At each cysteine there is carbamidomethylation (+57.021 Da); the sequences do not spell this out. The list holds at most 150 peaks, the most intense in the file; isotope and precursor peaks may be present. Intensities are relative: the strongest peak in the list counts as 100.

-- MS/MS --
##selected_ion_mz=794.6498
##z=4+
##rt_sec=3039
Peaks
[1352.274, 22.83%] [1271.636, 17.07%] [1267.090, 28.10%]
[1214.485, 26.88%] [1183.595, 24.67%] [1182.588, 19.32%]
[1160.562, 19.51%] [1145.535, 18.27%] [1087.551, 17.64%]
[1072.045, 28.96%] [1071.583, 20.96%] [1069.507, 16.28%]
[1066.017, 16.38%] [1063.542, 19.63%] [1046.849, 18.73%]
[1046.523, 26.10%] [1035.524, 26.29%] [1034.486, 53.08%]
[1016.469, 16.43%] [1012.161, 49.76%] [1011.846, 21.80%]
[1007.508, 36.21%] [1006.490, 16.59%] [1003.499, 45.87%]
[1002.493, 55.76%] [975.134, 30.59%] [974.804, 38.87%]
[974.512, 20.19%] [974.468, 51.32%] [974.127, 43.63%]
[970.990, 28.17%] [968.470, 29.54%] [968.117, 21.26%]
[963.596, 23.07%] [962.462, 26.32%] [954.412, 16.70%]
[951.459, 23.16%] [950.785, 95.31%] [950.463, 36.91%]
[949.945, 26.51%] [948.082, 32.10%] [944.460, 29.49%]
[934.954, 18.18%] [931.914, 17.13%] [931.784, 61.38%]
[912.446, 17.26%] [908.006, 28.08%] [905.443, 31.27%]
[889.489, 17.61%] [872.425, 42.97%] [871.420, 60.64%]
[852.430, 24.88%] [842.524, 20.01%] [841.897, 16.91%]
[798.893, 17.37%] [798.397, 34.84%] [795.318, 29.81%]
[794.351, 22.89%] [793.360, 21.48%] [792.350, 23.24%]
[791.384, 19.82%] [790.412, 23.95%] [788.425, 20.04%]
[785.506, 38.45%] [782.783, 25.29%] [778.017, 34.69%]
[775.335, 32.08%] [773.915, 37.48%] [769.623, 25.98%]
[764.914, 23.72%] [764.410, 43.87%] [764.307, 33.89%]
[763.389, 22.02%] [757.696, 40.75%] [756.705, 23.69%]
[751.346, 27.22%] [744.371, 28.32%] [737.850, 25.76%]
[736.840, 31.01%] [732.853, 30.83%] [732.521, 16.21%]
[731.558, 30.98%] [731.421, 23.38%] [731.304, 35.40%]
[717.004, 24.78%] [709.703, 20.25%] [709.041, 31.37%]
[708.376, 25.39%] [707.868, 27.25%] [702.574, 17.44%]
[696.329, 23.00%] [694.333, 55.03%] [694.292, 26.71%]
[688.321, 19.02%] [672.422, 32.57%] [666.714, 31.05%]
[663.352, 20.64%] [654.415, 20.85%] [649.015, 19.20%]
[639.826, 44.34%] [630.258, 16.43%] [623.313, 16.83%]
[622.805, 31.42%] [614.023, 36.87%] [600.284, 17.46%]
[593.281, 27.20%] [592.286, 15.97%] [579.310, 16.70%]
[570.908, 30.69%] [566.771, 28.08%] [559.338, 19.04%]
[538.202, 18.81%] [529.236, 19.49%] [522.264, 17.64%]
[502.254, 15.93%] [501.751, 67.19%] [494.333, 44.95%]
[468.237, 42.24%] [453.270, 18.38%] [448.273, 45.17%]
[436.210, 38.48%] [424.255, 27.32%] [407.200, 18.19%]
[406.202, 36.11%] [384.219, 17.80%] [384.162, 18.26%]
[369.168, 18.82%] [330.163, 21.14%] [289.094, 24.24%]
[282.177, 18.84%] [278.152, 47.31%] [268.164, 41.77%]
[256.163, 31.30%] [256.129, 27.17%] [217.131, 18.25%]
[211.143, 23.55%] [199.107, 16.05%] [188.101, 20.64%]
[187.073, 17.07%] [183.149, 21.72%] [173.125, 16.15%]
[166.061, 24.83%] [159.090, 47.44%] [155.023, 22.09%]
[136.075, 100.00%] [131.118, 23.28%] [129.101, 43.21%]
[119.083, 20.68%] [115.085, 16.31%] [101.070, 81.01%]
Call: HLYDTLQYPIGLIASSWGGTPIEAWSSGR [high]
Mods: none | Monoisotopic mass: 3174.5774 Da | Bonds covered: 11 of 28 | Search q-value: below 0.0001
What each peak is: Imm-Q 101.070 | Imm-Y 136.075 | Imm-W 159.090 | internal GTP 256.129 | internal PIG 268.164 | internal DTL 330.163 | y4 406.202 | b7(2+) 436.210 | internal PIGLI 494.333 | y9(2+) 501.751 | y9(2+)+i 502.254 | b4 529.236 | y5 592.286 | y12-18(2+) 600.284 | b12(2+) 707.868 | b12(2+)+i 708.376 | y14-18(2+) 736.840 | b13(2+) 764.410 | b13(2+)+i 764.914 | y7-17 775.335 | y7 792.350 | y7+i 793.360 | b7 871.420 | b7+i 872.425 | y8 905.443 | b17-18(2+) 970.990 | y9 1002.493 | y9+i 1003.499 | a8 1006.490 | b8-18 1016.469 | b8 1034.486 | b20(2+) 1087.551 | y11 1160.562 | b22-18(2+) 1183.595

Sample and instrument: The sample comes from Homo sapiens. Proteomic effects of CRISPR/Cas9-mediated POR knockdown in the human hepatic cell line HepaRG were studied. Two independent POR knockdown lines were compared with a vector control line using label-free LC-MS/MS, with three biological replicates each. Sample details: strain: HepaRG; material: differentiated HepaRG cells. Protease used: trypsin. Measurements were performed with 6550 iFunnel Q-TOF LC/MS as the instrument.